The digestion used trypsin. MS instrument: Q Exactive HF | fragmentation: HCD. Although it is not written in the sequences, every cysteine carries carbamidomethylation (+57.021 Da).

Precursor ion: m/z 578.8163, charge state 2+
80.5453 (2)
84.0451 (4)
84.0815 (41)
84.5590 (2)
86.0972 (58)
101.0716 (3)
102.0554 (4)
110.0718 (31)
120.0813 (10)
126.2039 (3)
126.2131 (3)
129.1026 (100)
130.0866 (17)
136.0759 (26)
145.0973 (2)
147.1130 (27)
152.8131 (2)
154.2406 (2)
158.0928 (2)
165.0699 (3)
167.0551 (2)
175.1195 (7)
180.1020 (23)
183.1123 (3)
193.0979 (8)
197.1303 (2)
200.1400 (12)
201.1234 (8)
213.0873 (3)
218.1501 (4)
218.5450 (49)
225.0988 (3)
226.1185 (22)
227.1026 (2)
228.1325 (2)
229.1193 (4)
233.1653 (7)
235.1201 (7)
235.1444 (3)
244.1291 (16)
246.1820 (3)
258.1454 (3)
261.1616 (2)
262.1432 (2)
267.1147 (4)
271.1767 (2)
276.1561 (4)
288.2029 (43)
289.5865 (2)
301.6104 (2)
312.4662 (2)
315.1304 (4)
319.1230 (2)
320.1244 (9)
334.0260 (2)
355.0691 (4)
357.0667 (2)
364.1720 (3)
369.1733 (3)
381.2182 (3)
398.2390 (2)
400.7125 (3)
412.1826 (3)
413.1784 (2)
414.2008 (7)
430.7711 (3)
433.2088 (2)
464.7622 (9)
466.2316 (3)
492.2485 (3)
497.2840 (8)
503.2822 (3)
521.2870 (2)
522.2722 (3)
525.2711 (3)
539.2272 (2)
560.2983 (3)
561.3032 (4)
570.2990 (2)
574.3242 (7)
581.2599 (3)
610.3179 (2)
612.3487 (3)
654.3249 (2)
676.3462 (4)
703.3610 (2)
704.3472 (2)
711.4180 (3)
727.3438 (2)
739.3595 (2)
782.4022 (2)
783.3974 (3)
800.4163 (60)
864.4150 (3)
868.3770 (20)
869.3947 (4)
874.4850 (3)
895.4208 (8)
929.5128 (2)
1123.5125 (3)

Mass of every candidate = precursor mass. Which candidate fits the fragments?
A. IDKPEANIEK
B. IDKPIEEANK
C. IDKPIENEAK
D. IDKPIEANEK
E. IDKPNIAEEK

A, which is IDKPEANIEK.

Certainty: confident, 99%
Labelled peaks: immonium E-H2O = 84.05; immonium K-NH3 = 84.08; immonium L/I = 86.10; immonium E = 102.06; y1-H2O = 129.10; y1-NH3 = 130.09; y1 = 147.11; a2 = 201.12; b2 = 229.12; y2-H2O = 258.15; y2 = 276.16; int(EAN) = 315.13; y7^2+ = 400.71; int(PEAN) = 412.18; y8^2+ = 464.76; y4 = 503.28; y9^2+ = 522.27; int(PEANI) = 525.27; prec-NH3^2+ = 570.30; y5 = 574.32; y6 = 703.36; y7-H2O = 782.40; y7-NH3 = 783.40; y7 = 800.42